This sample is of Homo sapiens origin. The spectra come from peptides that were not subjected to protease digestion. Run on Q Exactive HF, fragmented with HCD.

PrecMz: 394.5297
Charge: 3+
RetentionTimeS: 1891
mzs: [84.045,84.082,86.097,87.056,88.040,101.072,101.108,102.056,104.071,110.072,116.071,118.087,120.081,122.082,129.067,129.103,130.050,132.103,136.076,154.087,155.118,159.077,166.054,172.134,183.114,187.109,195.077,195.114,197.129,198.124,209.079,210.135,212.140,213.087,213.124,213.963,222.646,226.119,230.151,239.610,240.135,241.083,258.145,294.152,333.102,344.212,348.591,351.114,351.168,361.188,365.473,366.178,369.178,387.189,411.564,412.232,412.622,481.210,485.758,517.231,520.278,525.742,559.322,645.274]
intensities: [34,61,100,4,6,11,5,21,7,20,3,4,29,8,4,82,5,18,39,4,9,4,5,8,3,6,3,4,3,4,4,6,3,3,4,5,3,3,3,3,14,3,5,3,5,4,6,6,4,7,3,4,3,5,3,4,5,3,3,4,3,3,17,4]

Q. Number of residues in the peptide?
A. Length: 9 residues.

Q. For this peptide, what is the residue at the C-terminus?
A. Leucine or isoleucine [L/I].

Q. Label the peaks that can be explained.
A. immonium L/I = 86.097, immonium K-NH3 = 84.082, immonium Y = 136.076, immonium E-H2O = 84.045, immonium E = 102.056, y1 = 132.103, b2-H2O = 240.135, a1 = 101.108, b3 = 387.189, b2 = 258.145, b8-NH3^2 = 517.231, immonium N = 87.056, b5 = 645.274, a2 = 230.151, b8^2 = 525.742, y4-NH3 = 520.278, b3-H2O = 369.178

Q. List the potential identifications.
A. KEEEEKYNL [high, 99%]

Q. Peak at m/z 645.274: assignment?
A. At m/z 645.274 the ion is b5, which denotes the first 5 residues (KEEEE), charge 1+.